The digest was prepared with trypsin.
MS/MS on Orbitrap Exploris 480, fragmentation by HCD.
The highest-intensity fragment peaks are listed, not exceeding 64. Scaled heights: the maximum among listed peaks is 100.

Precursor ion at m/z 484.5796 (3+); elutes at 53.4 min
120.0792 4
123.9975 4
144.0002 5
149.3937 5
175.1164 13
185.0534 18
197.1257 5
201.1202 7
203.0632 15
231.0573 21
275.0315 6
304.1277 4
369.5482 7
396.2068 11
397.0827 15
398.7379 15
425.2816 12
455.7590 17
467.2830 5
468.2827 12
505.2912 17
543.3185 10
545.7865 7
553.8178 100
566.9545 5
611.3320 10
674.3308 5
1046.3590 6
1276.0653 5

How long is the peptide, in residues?
A total of 13 residues.

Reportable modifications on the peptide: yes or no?
No, none.

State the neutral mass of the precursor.
Taking the proton mass 1.00728 off the m/z and then multiplying by 3 gives 1450.717 Da.

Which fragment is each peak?
175.1164 [y1], 197.1257 [internal PV], 203.0632 [a2], 231.0573 [b2], 369.5482 [y10^3+], 398.7379 [y7^2+], 455.7590 [y8^2+], 505.2912 [y9^2+], 543.3185 [y5], 553.8178 [y10^2+], 611.3320 [y11^2+]

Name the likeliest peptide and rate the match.
DDDPVNPRPGTLR
Posterior probability: 85%
Other candidates: DDDPVNPRPGTIR [10%]